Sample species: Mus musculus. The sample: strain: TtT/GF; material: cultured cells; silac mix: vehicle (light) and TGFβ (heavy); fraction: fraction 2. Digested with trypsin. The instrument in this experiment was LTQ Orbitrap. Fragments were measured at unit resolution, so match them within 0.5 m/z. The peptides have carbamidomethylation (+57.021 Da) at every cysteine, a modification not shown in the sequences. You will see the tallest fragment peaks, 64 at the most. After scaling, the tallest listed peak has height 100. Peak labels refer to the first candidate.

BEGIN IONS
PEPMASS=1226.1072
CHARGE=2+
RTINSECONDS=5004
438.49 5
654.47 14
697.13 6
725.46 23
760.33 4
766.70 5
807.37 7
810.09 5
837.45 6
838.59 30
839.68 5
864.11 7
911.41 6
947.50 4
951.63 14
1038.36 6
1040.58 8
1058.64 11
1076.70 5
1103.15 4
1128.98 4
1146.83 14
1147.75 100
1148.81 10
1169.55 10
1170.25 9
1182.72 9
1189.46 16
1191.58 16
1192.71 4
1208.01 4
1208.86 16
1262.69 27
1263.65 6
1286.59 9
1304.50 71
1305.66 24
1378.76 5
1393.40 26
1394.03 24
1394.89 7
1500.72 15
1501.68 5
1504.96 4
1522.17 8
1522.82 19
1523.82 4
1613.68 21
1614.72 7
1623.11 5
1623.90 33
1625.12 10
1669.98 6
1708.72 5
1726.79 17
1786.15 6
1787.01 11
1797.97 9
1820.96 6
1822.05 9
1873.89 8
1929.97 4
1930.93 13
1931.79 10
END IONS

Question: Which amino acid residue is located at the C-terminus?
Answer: K (lysine).

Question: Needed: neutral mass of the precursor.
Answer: The calculation (m/z − 1.00728) × 2 returns 2450.200 Da.

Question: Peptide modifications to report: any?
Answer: Modified: yes (a heavy SILAC label on K22).

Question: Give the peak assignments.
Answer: y_11 = 1147.75, b_11 = 1304.50, y_15 = 1623.90, y_8 = 838.59, y_12 = 1262.69, b_11 M+1 = 1305.66, y_13 = 1394.03, y_7 = 725.46, b_14 = 1613.68, y_14 = 1522.82, b_15 = 1726.79, b_10 = 1189.46, b_13 = 1500.72, y_9 = 951.63, y_6 = 654.47, y_18 = 1930.93, b_9 = 1058.64, y_16 = 1787.01, y_11 M+1 = 1148.81, y_18 M+1 = 1931.79, y_21(2+) = 1169.55, b_16 = 1797.97, b_11-H2O = 1286.59, y_17 = 1873.89, b_9-H2O = 1040.58, b_14 M+1 = 1614.72, y_13 M+1 = 1394.89, y_12 M+1 = 1263.65, b_8-H2O = 911.41, y_8 M+1 = 839.68, y_4 = 438.49, b_15-H2O = 1708.72, b_13 M+1 = 1501.68, y_14 M+1 = 1523.82, y_14-H2O = 1504.96

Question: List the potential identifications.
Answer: IPFYGSYTEMDPVIIASEGVEK[Label:13C(6)]
Confidence: confident, 99%

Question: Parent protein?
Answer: Signal recognition particle subunit SRP54 (Srp54, P14576), residues 157 to 178 (other genes whose proteins hold it: 1).

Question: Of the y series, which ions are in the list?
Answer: y4, y6, y7, y8, y9, y11, y12, y13, y14, y15, y16, y17, y18 and y21.